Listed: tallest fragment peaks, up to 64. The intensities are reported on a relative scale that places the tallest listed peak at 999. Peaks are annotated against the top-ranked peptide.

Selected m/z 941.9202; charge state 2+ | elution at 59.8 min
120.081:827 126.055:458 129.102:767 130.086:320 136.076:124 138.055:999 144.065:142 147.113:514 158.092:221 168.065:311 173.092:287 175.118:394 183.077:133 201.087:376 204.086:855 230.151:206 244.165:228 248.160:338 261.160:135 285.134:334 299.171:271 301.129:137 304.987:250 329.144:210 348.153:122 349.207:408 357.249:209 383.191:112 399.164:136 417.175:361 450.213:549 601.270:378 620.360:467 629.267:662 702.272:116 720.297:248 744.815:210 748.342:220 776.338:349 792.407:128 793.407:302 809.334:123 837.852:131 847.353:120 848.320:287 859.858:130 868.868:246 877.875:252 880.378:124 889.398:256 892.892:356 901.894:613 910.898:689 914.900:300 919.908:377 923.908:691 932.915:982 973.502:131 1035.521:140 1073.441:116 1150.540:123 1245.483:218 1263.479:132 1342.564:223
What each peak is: 147.113 y1 +K; 248.160 y2 +T; 349.207 y3 +T; 620.360 y6 +GTI; 792.407 y8 +GD; 1035.521 y10 +KD; 201.087 b2 +EA; 348.153 b3 +F; 848.320 b7; 1263.479 b11; 868.868 b16++; 129.102 y1-H2O; 130.086 y1-NH3; 230.151 y2-H2O; 183.077 b2-H2O; 417.175 b4-H2O; 1245.483 b11-H2O; 702.272 b13-H2O++; 809.334 b15-H2O++; 859.858 b16-H2O++; 173.092 a2; 932.915 precursor-H2O++; 120.081 imm(F)
Sequences that fit:
#1 EAFSLFDKDGDGTITTK plus a calcium ion in place of two protons (+37.947 Da), site not determined | 90%
Measured neutral mass: 1881.826 Da

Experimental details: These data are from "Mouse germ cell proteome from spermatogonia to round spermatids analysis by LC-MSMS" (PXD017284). Sample: Mus musculus. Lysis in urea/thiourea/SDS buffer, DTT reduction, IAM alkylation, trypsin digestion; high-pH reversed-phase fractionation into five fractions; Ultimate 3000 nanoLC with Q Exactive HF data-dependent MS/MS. The sample: material: male germ cells; time: round spermatids; fraction: fraction 1. Enzyme used for proteolysis: trypsin. MS instrument: Q Exactive HF | fragmentation: HCD.